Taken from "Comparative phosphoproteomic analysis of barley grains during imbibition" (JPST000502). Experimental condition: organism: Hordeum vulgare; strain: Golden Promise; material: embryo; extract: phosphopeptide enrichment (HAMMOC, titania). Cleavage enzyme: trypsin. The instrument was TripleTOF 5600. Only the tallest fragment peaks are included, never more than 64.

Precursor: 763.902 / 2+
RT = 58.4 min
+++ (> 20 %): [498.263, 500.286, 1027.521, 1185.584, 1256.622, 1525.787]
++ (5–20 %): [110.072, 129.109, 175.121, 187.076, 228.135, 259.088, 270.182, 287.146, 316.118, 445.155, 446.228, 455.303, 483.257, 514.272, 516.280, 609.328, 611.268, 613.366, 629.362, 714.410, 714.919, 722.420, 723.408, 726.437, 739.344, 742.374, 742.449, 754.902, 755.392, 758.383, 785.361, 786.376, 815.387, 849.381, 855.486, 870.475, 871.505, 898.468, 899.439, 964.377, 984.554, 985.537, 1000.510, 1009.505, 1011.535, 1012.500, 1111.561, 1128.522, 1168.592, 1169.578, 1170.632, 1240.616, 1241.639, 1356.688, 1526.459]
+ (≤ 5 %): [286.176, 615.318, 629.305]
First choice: no confident match
Neutral mass: 1525.789 Da